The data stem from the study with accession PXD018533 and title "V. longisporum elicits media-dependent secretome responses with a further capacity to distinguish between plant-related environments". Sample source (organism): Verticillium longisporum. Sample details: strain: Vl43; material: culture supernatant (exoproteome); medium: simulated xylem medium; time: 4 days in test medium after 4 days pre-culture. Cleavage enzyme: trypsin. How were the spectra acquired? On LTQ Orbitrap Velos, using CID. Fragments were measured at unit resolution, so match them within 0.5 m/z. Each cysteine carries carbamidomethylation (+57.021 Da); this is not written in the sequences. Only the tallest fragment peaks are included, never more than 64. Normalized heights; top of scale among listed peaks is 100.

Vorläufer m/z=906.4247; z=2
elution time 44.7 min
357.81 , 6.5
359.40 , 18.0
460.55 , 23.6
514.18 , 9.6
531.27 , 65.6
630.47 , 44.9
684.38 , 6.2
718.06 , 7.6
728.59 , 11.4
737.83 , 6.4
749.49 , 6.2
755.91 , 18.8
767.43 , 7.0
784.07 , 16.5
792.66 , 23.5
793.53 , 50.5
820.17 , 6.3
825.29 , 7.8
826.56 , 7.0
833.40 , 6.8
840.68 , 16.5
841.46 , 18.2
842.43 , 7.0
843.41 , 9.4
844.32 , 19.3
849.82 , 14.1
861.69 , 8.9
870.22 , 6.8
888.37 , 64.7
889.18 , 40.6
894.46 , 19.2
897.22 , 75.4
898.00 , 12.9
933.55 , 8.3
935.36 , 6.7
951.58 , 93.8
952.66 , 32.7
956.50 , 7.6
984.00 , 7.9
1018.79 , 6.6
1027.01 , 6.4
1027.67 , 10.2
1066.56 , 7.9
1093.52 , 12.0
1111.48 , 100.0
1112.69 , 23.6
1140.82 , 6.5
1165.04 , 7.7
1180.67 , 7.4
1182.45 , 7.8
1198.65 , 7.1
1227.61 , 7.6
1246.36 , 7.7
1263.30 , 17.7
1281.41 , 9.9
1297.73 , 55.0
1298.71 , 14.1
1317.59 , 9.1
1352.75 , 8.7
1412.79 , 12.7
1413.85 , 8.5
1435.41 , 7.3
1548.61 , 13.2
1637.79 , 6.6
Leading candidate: LN[Deamidated]GNDWCGTYVATIAR 80%; else LNGN[Deamidated]DWCGTYVATIAR 15%
Measured neutral mass: 1810.835 Da
Fragment assignments (first sequence): 359.40 [y3+]; 460.55 [y4+]; 531.27 [y5+]; 630.47 [y6+]; 793.53 [y7+]; 894.46 [y8+]; 951.58 [y9+]; 1111.48 [y10+]; 1297.73 [y11+]; 1412.79 [y12+]; 792.66 [y14++]; 849.82 [y15++]; 1182.45 [b10+]; 1281.41 [b11+]; 1352.75 [b12+]; 1637.79 [b15+]; 933.55 [y9-H2O+]; 1093.52 [y10-H2O+]; 684.38 [b6-NH3+]; 843.41 [b7-H2O+]; 844.32 [b7-NH3+]; 1548.61 [b14-H2O+]; 833.40 [a7+]; 897.22 [p-H2O++]; 952.66 [y9+ isotope]; 1298.71 [y11+ isotope]; 1413.85 [y12+ isotope]